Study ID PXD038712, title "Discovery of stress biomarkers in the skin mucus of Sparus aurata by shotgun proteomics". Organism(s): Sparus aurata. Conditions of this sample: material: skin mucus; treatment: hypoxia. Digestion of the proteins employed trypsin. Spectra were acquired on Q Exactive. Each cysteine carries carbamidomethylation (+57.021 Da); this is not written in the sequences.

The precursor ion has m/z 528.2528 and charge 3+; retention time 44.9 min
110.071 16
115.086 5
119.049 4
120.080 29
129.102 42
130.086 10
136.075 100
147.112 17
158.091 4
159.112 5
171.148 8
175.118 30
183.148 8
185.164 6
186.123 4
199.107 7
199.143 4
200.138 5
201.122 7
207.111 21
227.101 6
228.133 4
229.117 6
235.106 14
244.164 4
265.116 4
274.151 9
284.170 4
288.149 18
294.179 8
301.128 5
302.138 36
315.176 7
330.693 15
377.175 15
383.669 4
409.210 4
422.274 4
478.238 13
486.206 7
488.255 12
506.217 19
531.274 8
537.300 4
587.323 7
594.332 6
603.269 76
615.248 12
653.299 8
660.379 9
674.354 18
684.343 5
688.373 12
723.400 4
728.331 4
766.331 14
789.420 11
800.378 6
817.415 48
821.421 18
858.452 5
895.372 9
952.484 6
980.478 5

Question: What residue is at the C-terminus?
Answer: Arginine, symbol R.

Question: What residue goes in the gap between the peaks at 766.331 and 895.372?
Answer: The gap is 129.041, which matches glutamate (E), residue mass 129.043.

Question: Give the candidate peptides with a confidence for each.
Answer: ASRYPIEYPESDR, probability 99%

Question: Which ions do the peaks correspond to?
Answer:
immonium Y 136.075
y5 603.269
b7 817.415
y5++ 302.138
y1 175.118
y4 506.217
b5++ 288.149
y3 377.175
y6 766.331
b4 478.238
b6 688.373
a7 789.420
y7 895.372
a6 660.379
b3 315.176
internal PE-CO 199.107
internal PE 227.101
a8 952.484
b8 980.478
y6++ 383.669
b7++ 409.210
b3++ 158.091

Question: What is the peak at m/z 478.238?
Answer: m/z 478.238, ion b4, the first 4 residues (ASRY), charge 1+.

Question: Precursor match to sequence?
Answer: Compared with the calculated m/z (528.2547), the error amounts to -3.6 ppm.

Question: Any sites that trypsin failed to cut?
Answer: Number missed: 1, directly after R3.

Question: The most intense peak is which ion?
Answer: The signal at m/z 136.075 is annotated immonium Y: the immonium ion of tyrosine.